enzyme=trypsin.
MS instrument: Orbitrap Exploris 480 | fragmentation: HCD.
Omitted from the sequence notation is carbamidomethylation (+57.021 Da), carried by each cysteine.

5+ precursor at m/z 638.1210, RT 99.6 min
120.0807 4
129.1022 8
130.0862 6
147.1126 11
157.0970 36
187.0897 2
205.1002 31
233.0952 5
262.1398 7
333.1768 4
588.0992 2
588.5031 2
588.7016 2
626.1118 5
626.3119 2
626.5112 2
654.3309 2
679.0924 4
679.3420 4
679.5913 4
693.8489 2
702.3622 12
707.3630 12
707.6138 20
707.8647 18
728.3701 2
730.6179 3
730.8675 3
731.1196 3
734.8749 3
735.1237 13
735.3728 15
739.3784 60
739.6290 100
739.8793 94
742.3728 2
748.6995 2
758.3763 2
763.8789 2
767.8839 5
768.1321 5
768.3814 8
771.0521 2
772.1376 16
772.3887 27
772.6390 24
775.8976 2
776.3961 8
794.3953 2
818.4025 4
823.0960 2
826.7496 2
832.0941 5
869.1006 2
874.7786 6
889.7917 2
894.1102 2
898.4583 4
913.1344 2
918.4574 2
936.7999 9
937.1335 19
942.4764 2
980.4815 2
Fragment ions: 147.1126 = y1 +K | 262.1398 = y2 +D | 333.1768 = y3 +A | 654.3309 = y11^2 | 776.3961 = y13^2 +FP | 233.0952 = b2 +TM | 818.4025 = b13^2 | 129.1022 = y1-H2O | 130.0862 = y1-NH3 | 693.8489 = y12-H2O^2 | 767.8839 = y13-NH3^2 | 205.1002 = a2 | 120.0807 = Imm-F | 768.3814 = y13-NH3^2 iso1
Candidate peptides: {"TMQLNLSRSRWFDFPFTREEALQADK": 0.60, "something unlisted": 0.40}